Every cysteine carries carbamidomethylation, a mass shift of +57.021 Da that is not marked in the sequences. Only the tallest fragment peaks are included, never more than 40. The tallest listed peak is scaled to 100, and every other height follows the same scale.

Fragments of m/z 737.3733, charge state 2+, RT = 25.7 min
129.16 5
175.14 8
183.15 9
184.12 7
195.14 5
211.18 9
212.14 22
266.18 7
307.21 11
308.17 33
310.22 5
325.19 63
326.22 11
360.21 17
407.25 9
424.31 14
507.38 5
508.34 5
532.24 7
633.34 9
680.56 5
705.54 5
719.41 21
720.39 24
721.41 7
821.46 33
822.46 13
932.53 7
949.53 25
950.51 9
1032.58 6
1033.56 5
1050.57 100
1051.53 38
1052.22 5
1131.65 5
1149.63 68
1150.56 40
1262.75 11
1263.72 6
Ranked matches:
1) NPIVTQTSTGDNAR (confidence 99%)
Modifications: none
Monoisotopic mass: 1472.7219 Da
Precursor error: +6.9 ppm
Cleavages seen: 11 of 13
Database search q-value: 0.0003
Species: Trypanosoma brucei
Neutral mass: 1472.732 Da
Residues the ladder does not order: G10-D11, N12-A13
Labelled peaks:
ion	m/z
y10	1050.57
y11	1149.63
b3	325.19
y11 iso1	1150.56
y10 iso1	1051.53
b3-NH3	308.17
y8	821.46
y9	949.53
y7	720.39
b2	212.14
y3	360.21
b4	424.31
y8 iso1	822.46
b3-H2O	307.21
y12	1262.75
y9 iso1	950.51
b4-NH3	407.25
y6	633.34
y1	175.14
y5	532.24
y7 iso1	721.41
y9-NH3	932.53
y12 iso1	1263.72
y10-H2O	1032.58
b2-NH3	195.14
y11-H2O	1131.65
b5-NH3	508.34
y13++	680.56
b5-H2O	507.38

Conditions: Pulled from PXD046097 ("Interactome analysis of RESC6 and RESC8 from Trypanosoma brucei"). The material is from Trypanosoma brucei. Sample conditions: strain: procyclic form 29-13; material: mitochondrial extract; extract: streptavidin pulldown of biotinylated proteins; genotype: RESC8-TurboID, RESC14 RNAi. The sample was digested using trypsin. Spectra from Orbitrap Fusion Lumos, fragmentation method HCD. Fragment tolerance: 0.5 m/z.